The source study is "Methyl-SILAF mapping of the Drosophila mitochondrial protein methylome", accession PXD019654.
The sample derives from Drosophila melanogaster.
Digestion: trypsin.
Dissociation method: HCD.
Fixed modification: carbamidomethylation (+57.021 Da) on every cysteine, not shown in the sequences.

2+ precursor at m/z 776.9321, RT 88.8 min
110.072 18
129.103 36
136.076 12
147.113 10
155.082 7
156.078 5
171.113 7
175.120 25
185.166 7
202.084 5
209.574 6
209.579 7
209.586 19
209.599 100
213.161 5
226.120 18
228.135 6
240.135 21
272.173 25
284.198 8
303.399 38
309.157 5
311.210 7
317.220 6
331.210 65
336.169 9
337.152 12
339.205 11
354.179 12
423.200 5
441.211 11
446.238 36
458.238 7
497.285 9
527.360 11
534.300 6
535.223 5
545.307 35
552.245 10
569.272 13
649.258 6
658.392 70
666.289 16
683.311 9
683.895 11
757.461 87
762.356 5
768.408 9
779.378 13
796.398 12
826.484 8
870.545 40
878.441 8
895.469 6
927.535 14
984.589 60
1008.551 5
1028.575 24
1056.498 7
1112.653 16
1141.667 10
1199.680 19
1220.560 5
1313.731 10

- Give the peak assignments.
  175.120 [y1], 331.210 [y3], 446.238 [y4], 545.307 [y5], 658.392 [y6], 757.461 [y7], 870.545 [y8], 984.589 [y9], 1112.653 [y10], 1199.680 [y11], 1313.731 [y12], 240.135 [b2], 354.179 [b3], 441.211 [b4], 569.272 [b5], 683.311 [b6], 796.398 [b7], 895.469 [b8], 1008.551 [b9], 336.169 [b3-H2O], 337.152 [b3-NH3], 423.200 [b4-H2O], 552.245 [b5-NH3], 666.289 [b6-NH3], 779.378 [b7-NH3], 878.441 [b8-NH3], 768.408 [a7], 185.166 [internal IV-CO], 202.084 [internal NS], 213.161 [internal IV], 228.135 [internal NI], 458.238 [internal KNSQ]

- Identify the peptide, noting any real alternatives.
  (-17.03)-QKNSQNIVLVDGVR, 99%

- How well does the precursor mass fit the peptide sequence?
  We calculate m/z 776.9257, so the error is +8.2 ppm.